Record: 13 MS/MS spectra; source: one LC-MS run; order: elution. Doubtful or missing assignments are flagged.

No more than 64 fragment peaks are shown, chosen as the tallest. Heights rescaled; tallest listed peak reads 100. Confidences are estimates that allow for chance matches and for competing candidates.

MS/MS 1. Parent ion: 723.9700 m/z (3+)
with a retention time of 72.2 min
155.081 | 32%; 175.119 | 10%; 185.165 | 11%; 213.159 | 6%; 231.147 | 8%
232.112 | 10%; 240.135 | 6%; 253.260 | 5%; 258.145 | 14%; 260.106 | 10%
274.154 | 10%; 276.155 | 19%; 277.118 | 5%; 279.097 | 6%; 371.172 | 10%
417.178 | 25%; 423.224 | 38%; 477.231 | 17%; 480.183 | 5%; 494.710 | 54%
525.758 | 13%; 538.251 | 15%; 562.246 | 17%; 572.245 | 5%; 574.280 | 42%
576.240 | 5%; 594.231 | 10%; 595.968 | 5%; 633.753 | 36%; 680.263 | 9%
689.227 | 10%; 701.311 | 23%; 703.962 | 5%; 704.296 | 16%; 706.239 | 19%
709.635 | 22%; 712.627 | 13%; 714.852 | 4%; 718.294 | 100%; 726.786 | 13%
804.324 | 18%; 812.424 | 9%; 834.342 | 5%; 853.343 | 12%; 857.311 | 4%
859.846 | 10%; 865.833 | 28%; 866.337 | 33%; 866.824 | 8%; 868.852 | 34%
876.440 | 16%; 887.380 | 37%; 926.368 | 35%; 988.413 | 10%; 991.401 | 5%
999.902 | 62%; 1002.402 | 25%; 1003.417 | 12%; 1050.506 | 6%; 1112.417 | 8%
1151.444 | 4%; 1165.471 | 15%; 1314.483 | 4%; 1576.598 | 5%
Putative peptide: [+43.0058]-KFDEGRNDYDGEYDFEK (0.90)
Modified residues: carbamylation on the N-terminus
Formula: C94H128N24O36
From protein: Protein disulfide-isomerase (NEMVEDRAFT_v1g118540, A7SHH5)
Species: Nematostella vectensis
Neutral mass: 2168.888 Da
Peak identities:
y2: 276.16
y3: 423.22
y4: 538.25
y5: 701.31
y7: 887.38
y8: 1002.40
y9: 1165.47
y13^2: 804.32
y14^2: 868.85
y15^2: 926.37
y16^2: 999.90
y2-18: 258.15
y14-18^2: 859.85
y16-17^2: 991.40
b3-17: 417.18
b8-17: 988.41
b8-17^2: 494.71
b9-17^2: 576.24
b10-17^2: 633.75
b12-17^2: 726.79
b14-17^2: 865.83
precursor-17^3: 718.29
int(FE): 277.12
int(DY): 279.10
b14-17^2 M+1: 866.34

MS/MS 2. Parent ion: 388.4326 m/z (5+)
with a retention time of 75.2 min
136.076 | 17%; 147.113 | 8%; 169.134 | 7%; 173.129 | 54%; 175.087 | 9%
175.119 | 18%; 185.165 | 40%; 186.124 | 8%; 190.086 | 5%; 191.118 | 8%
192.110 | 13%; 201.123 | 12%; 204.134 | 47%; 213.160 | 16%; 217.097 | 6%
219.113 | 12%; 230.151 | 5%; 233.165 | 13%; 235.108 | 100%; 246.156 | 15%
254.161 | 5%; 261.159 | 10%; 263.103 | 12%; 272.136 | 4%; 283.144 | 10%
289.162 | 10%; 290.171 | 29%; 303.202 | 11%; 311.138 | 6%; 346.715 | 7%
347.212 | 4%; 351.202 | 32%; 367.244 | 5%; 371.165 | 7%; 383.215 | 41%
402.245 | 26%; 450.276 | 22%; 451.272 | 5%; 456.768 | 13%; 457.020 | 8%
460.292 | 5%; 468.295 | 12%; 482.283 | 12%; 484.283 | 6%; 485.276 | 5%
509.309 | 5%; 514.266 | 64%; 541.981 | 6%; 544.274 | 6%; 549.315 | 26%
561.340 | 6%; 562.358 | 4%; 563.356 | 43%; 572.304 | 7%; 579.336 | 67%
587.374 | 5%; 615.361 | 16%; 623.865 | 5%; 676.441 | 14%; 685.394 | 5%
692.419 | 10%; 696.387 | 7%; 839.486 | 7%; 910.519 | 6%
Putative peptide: ISIKQN[+0.9840]ITKAFLPVHAR via the M+1 peak (0.70); alternatively ISIKQ[+0.9840]NITKAFLPVHAR via the M+1 peak (0.20)
From protein: Vitellogenin (NEMVEDRAFT_v1g205229, A7S177)
Species: Nematostella vectensis
Neutral mass: 1937.127 Da (M+1 peak)
Peak identities, taking the likeliest candidate:
y1: 175.12
y2: 246.16
y3: 383.22
y3^2: 192.11
y4: 482.28
y5: 579.34
y5^2: 290.17
y6: 692.42
y6^2: 346.72
y7: 839.49
y8: 910.52
y14^3: 541.98
b2: 201.12
b6: 685.39
a2: 173.13
int(KAFL): 460.29

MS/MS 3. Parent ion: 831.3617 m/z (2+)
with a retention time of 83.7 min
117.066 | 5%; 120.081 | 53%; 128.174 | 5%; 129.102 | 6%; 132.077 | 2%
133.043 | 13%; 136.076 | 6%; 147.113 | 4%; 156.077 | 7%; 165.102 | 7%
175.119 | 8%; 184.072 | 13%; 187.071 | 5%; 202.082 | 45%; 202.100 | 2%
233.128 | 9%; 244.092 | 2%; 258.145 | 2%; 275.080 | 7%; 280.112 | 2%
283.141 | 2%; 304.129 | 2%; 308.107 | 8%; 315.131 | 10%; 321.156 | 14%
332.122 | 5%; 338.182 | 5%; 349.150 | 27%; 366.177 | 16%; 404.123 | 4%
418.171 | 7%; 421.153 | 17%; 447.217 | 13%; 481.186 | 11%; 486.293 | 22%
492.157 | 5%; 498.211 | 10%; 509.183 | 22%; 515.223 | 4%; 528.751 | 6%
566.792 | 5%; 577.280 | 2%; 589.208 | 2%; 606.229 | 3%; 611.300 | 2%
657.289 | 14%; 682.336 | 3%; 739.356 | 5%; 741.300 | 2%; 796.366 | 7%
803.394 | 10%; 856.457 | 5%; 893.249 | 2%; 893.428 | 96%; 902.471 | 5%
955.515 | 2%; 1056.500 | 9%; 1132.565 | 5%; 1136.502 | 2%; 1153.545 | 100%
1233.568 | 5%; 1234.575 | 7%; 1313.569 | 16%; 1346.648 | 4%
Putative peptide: [+57.0215]-SGFC[+57.0215]PYPGGAIC[+57.0215]YR (0.70)
Neutral mass: 1660.709 Da
Peak identities:
y1: 175.12
y2: 338.18
y3: 498.21
y4: 611.30
y5: 682.34
y6: 739.36
y7: 796.37
y8: 893.43
y8^2: 447.22
y9: 1056.50
y9^2: 528.75
y10: 1153.55
y10^2: 577.28
y11: 1313.57
y11^2: 657.29
b2: 202.08
b3: 349.15
b4: 509.18
b5: 606.23
y3-17: 481.19
y10-17: 1136.50
b2-18: 184.07
a1: 117.07
a3: 321.16
int(FC[+57.0215]-28): 280.11
int(PGGA): 283.14
int(FC[+57.0215]): 308.11
int(C[+57.0215]PY): 421.15
F immonium: 120.08
C(cam) immonium: 133.04
Y immonium: 136.08

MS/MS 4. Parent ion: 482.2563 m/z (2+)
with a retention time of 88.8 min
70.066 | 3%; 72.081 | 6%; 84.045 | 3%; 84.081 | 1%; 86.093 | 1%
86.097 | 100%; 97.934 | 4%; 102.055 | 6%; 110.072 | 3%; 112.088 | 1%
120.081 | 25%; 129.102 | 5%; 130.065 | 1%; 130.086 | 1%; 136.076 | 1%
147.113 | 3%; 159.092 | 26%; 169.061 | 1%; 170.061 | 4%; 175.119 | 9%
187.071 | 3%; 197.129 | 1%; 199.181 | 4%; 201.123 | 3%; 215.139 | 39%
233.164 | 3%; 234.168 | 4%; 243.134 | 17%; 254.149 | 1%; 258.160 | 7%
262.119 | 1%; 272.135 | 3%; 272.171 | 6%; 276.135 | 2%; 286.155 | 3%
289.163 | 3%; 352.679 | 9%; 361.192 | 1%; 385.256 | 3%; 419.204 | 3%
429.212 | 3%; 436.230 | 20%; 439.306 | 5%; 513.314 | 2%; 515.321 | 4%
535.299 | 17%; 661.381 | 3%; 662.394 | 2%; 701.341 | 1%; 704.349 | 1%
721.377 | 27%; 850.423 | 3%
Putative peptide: LEWVFNR (0.99)
Modified residues: none
Formula: C46H66N12O11
From protein: phosphoenolpyruvate carboxykinase (GTP) (NEMVEDRAFT_v1g166171, A7S417)
Species: Nematostella vectensis
Neutral mass: 962.498 Da
Peak identities:
y1: 175.12
y2: 289.16
y3: 436.23
y4: 535.30
y5: 721.38
y5^2: 361.19
y6: 850.42
b2: 243.13
b3: 429.21
y2-17: 272.14
y3-17: 419.20
y5-17: 704.35
y5-17^2: 352.68
a2: 215.14
int(WV-28): 258.16
int(FN): 262.12
int(WV): 286.16
V immonium: 72.08
E-18 immonium: 84.05
L/I immonium: 86.10
E immonium: 102.06
R-17 immonium: 112.09
F immonium: 120.08
W immonium: 159.09

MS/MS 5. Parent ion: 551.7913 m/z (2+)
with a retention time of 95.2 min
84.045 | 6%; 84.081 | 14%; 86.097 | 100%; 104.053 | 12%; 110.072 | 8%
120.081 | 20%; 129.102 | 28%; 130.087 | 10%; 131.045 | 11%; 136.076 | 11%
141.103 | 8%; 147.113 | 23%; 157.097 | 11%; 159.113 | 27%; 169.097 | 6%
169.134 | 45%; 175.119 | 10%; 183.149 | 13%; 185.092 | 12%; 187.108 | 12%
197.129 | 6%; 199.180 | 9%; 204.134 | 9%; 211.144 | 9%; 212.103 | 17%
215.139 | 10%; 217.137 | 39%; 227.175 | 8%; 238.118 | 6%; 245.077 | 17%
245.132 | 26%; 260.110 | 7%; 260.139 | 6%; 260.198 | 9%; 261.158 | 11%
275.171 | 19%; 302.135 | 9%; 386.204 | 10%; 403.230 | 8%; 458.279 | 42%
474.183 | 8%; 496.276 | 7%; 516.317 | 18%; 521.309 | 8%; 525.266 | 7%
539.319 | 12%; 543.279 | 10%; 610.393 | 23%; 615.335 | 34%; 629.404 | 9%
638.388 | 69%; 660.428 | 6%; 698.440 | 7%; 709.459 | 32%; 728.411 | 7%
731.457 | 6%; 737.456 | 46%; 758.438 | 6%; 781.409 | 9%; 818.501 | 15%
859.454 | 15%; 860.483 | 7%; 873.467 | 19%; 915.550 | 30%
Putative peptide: [+43.0058]-SVDEIIQAGK (0.90)
Modified residues: carbamylation on the N-terminus
Formula: C46H79N13O18
From protein: Large ribosomal subunit protein P2 (NEMVEDRAFT_v1g160310, A7RLY2)
Species: Nematostella vectensis
Neutral mass: 1101.568 Da
Peak identities:
y1: 147.11
y2: 204.13
y3: 275.17
y4: 403.23
y5: 516.32
y6: 629.40
y7: 758.44
y8: 873.47
b1: 131.05
b4: 474.18
y1-18: 129.10
y1-17: 130.09
y2-17: 187.11
y4-17: 386.20
b2-18: 212.10
precursor-17^2: 543.28
E-18 immonium: 84.05
K-17 immonium: 84.08
L/I immonium: 86.10

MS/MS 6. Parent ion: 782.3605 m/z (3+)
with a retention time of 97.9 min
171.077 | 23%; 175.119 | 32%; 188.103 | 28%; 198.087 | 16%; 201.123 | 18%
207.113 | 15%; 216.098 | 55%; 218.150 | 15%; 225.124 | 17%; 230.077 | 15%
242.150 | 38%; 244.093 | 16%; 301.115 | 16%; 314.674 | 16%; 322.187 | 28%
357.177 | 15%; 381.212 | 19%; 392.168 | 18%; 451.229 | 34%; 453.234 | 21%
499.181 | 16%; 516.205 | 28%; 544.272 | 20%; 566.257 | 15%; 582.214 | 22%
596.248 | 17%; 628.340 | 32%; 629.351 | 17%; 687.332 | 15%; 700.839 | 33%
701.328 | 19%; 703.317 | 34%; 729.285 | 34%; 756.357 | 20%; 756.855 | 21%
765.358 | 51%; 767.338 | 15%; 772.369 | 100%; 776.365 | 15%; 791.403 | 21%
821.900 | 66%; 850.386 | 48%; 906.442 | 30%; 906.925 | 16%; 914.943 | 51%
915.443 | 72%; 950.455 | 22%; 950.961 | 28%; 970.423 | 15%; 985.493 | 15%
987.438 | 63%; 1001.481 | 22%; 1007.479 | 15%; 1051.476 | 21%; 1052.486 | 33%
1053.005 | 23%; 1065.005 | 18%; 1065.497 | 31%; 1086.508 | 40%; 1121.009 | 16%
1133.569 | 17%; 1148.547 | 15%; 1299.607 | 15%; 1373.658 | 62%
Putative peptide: NTDNAWLETNVVHFHDEFR via the M+1 peak (0.99)
Modified residues: none
Formula: C104H146N30O33
From protein: Transient receptor potential cation channel subfamily M member 2 (NEMVEDRAFT_v1g205845, A7S2N1)
Species: Nematostella vectensis
Neutral mass: 2344.060 Da (M+1 peak)
Peak identities:
y1: 175.12
y2: 322.19
y3: 451.23
y4: 566.26
y5: 703.32
y6: 850.39
y7: 987.44
y8: 1086.51
y10: 1299.61
y11^2: 700.84
y12^2: 765.36
y13^2: 821.90
y14^2: 914.94
y15^2: 950.46
y16^2: 1007.48
y17^2: 1065.01
b2: 216.10
b5: 516.21
y7-17: 970.42
y12-18^2: 756.36
y12-17^2: 756.86
b2-18: 198.09
b5-17: 499.18
a2: 188.10
int(DN): 230.08
int(DNA): 301.12
y14^2 M+1: 915.44
y15^2 M+1: 950.96

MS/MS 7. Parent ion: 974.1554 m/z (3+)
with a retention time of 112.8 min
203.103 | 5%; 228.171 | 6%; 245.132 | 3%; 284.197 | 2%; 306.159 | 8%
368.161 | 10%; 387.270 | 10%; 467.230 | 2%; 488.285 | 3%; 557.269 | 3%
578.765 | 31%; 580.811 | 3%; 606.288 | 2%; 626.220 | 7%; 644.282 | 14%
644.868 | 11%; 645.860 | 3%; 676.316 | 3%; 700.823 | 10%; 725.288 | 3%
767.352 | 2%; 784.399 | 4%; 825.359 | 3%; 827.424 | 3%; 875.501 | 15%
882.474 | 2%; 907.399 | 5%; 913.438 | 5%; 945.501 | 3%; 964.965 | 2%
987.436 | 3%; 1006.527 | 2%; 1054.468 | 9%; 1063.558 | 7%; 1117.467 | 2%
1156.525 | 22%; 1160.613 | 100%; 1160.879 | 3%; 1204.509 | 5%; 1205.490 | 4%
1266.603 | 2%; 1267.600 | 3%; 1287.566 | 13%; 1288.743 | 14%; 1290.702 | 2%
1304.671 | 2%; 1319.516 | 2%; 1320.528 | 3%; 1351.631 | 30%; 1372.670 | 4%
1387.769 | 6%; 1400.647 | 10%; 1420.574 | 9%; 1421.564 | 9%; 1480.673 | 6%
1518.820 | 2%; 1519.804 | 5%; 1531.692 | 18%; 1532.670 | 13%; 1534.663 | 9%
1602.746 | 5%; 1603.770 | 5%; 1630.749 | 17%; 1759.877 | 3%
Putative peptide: AVDRDVQEGADMLMVKPGMPYLDIVR via the M+2 peak (0.99)
Modified residues: none
Formula: C126H208N34O39S3
From protein: Delta-aminolevulinic acid dehydratase (NEMVEDRAFT_v1g171543, A7SKC3)
Species: Nematostella vectensis
Neutral mass: 2919.444 Da (M+2 peak)
Peak identities:
y3: 387.27
y7: 875.50
y8: 1006.53
y9: 1063.56
y10: 1160.61
y10^2: 580.81
y11^2: 644.87
y12: 1387.77
y13: 1518.82
b5: 557.27
b7: 784.40
b8: 913.44
b11: 1156.53
b11^2: 578.77
b12: 1287.57
b12^2: 644.28
b13: 1400.65
b13^2: 700.82
b14: 1531.69
b15: 1630.75
b23^2: 1266.60
b25^2: 1372.67
int(VK): 228.17
int(ML): 245.13

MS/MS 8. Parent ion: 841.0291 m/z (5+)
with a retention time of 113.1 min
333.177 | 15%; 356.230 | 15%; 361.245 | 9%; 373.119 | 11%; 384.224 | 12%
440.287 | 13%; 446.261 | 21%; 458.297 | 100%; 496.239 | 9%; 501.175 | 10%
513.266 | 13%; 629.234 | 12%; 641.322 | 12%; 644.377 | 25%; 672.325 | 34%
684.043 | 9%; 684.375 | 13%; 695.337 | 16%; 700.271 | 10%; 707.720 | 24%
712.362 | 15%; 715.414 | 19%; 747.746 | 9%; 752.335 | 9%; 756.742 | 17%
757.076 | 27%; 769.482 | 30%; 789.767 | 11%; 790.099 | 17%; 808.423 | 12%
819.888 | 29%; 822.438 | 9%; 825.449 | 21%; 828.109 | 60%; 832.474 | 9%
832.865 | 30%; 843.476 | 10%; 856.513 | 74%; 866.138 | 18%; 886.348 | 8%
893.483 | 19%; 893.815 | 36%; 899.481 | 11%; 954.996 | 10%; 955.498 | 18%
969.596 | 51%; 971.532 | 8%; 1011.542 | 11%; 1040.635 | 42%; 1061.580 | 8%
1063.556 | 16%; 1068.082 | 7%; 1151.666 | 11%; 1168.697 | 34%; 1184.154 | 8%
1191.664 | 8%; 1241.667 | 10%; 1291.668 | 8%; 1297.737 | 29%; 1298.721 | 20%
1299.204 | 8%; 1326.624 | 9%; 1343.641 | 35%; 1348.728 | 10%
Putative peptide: KP[+15.9949]LGYVYGNGKPTAPIHLEAFVDLTC[+57.0215]PDC[+57.0215]QQAWPTIK (0.10); alternatively KPLGYVYGNGKP[+15.9949]TAPIHLEAFVDLTC[+57.0215]PDC[+57.0215]QQAWPTIK (0.10); alternatively KPLGYVYGNGKPTAP[+15.9949]IHLEAFVDLTC[+57.0215]PDC[+57.0215]QQAWPTIK (0.10); alternatively KPLGYVYGNGKPTAPIH[+15.9949]LEAFVDLTC[+57.0215]PDC[+57.0215]QQAWPTIK (0.05)
Neutral mass: 4200.109 Da
Peak identities, taking the likeliest candidate:
y3: 361.25
y4: 458.30
y5: 644.38
y6: 715.41
y7: 843.48
y8: 971.53
y11: 1343.64
y11^2: 672.33
y12^2: 752.34
b24^2: 1299.20
y4-18: 440.29
y11-17: 1326.62
int(C[+57.0215]PD): 373.12
int(GKPT): 384.22
int(PDC[+57.0215]Q): 501.18
int(PDC[+57.0215]QQ): 629.23
int(PDC[+57.0215]QQA): 700.27

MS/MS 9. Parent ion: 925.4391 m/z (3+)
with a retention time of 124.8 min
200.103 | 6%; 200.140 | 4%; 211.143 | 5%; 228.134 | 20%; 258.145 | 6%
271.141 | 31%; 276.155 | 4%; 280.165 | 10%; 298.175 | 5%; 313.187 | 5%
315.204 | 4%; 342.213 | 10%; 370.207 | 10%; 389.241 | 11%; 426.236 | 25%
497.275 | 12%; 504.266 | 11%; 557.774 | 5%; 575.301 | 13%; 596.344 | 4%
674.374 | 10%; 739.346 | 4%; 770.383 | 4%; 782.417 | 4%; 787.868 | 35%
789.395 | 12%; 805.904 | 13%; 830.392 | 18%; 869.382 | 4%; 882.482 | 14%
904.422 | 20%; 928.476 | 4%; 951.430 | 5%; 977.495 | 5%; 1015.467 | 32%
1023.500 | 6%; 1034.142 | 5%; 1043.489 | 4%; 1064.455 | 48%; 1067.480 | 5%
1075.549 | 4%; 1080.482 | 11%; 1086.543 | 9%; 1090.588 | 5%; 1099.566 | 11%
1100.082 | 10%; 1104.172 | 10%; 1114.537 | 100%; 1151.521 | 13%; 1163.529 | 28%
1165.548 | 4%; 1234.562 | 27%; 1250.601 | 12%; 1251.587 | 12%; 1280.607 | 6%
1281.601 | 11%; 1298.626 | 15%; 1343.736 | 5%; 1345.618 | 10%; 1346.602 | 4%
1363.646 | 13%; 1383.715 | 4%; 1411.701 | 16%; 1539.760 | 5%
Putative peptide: ADLDSLRDEVPSIQAVC[+57.0215]DDVADIEK via the M+1 peak (0.90)
Modified residues: carbamidomethylation on C17
Formula: C115H189N31O46S
From protein: L-xylulose reductase (NEMVEDRAFT_v1g23923, A7S0F0)
Species: Nematostella vectensis
Neutral mass: 2773.295 Da (M+1 peak)
Peak identities:
y2: 276.16
y3: 389.24
y4: 504.27
y5: 575.30
y6: 674.37
y7: 789.40
y8: 904.42
y9: 1064.46
y10: 1163.53
y11: 1234.56
y15^2: 830.39
b9: 1015.47
b10: 1114.54
b10^2: 557.77
b12: 1298.63
b13: 1411.70
b14: 1539.76
b14^2: 770.38
b15^2: 805.90
y2-18: 258.15
b12-18: 1280.61
b12-17: 1281.60
a10: 1086.54
a13: 1383.72
int(QA): 200.10
int(PSI-18): 280.17
int(PSI): 298.18
int(IQA): 313.19
int(PSIQ): 426.24
int(PSIQA): 497.28

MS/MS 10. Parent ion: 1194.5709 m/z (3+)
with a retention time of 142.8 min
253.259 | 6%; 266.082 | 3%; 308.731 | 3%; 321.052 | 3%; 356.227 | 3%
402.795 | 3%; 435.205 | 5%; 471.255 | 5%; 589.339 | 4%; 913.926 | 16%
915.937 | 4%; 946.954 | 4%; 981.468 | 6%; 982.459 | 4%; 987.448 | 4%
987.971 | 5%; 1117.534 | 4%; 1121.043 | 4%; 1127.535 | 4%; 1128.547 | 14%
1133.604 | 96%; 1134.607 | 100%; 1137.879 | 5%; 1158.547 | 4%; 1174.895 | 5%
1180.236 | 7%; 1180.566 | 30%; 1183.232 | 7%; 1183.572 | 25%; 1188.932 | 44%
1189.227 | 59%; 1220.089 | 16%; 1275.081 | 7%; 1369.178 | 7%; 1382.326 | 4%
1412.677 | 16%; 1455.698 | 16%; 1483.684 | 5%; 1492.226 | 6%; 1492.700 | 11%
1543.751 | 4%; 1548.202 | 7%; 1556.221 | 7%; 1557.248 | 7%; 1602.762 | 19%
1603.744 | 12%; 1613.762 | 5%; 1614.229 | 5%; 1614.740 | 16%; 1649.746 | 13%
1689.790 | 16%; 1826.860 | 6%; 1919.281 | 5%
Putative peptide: [+43.0058]-KLADQC[+57.0215]SGLQGFFIFHSFGGGTGSGFSSLLMER (0.20); alternatively K[+43.0058]LADQC[+57.0215]SGLQGFFIFHSFGGGTGSGFSSLLMER (0.20)
Neutral mass: 3580.691 Da
Peak identities, taking the likeliest candidate:
y3: 435.21
y11: 1183.57
y15: 1455.70
y16: 1602.76
y17: 1689.79
y18: 1826.86
y18^2: 913.93
y19^2: 987.45
y21^2: 1117.53
y28^2: 1492.23
y29^2: 1556.22
y30^2: 1613.76
b3: 356.23
b4: 471.26
b16^2: 946.95
b20^2: 1121.04
y24-17^2: 1275.08
y28-17^2: 1483.68
b10-17: 1127.54
b17-18^2: 981.47

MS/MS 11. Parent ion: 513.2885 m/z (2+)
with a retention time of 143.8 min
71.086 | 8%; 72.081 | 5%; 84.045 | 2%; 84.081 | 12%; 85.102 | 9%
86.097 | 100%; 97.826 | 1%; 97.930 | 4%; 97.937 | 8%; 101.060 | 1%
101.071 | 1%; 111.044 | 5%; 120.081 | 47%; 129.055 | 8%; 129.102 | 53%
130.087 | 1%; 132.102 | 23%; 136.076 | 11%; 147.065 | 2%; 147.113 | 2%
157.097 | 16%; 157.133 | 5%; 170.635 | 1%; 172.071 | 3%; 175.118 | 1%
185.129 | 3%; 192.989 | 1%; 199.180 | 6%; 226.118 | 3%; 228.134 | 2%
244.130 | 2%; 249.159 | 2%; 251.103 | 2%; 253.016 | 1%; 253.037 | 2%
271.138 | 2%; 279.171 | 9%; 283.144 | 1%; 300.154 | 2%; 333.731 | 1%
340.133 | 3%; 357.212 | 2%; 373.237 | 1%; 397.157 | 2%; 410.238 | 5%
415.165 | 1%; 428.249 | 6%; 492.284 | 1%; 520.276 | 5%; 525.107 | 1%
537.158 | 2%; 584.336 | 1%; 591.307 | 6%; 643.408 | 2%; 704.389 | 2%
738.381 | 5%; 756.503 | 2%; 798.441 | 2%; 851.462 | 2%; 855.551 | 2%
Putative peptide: [+43.0058]-LADKLYFL (0.90)
Modified residues: carbamylation on the N-terminus
Formula: C50H76N10O13
Neutral mass: 1024.562 Da
Peak identities:
y1: 132.10
y2: 279.17
y6: 798.44
b1: 157.10
b2: 228.13
b5: 584.34
y7-18: 851.46
a1: 129.10
int(DK): 244.13
int(DKL): 357.21
int(ADKL): 428.25
int(DKLY): 520.28
K-17 immonium: 84.08
L/I immonium: 86.10
F immonium: 120.08
Y immonium: 136.08

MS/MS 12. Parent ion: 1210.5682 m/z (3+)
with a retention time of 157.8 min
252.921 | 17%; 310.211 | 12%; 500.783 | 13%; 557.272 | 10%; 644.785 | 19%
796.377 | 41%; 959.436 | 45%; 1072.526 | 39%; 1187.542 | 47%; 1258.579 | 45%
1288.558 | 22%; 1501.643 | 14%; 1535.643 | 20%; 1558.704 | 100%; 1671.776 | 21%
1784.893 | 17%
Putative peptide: HASIC[+57.0215]EDFSQISC[+57.0215]PVLLIGGWADLYTNC[+57.0215]VFR via the M+1 peak (0.90)
Modified residues: carbamidomethylation on C5, carbamidomethylation on C13 and carbamidomethylation on C28
Formula: C161H242N42O48S3
From protein: Xaa-Pro dipeptidyl-peptidase C-terminal domain-containing protein (NEMVEDRAFT_v1g136834, A7SXL0)
Species: Nematostella vectensis
Neutral mass: 3628.683 Da (M+1 peak)
Peak identities:
y6: 796.38
y7: 959.44
y8: 1072.53
y9: 1187.54
y10: 1258.58
y13: 1558.70
y14: 1671.78
y15: 1784.89
b11: 1288.56
b11^2: 644.79
b13: 1535.64
int(PVL): 310.21

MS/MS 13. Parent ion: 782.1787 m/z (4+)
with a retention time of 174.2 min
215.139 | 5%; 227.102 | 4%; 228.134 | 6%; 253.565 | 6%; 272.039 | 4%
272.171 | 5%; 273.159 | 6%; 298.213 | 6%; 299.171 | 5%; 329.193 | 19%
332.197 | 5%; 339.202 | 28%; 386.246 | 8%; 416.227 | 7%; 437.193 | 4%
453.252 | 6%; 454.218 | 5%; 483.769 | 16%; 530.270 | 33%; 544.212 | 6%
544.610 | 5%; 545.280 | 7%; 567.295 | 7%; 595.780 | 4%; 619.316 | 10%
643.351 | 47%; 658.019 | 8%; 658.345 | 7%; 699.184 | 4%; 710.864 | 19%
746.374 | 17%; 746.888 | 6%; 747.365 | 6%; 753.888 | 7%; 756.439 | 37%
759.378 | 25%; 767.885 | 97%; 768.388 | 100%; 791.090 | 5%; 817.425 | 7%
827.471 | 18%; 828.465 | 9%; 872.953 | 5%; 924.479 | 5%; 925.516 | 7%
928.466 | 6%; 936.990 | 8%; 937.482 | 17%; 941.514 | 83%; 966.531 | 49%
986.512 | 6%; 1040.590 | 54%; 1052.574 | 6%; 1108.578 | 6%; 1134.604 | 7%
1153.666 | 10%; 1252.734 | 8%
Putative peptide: HSFE[+43.9898]IIHLLTGENPLQVLVNAIINSGPR (0.30); alternatively HSFEIIHLLTGE[+43.9898]NPLQVLVNAIINSGPR (0.05)
Neutral mass: 3124.686 Da
Peak identities, taking the likeliest candidate:
y2: 272.17
y3: 329.19
y4: 416.23
y5: 530.27
y6: 643.35
y7: 756.44
y8: 827.47
y9: 941.51
y10: 1040.59
y11: 1153.67
y12: 1252.73
b9: 1134.60
b13^2: 768.39
b16^2: 937.48
b17^3: 658.35
y9-17: 924.48
b13-18^2: 759.38
b16-18^2: 928.47
int(LT): 215.14
int(QV): 228.13
int(AII): 298.21
int(NAI): 299.17
int(PLQ): 339.20

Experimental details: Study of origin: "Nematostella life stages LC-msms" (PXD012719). The specimen is from Nematostella vectensis. The protease used was trypsin. Note that the data were acquired on Q Exactive with HCD fragmentation.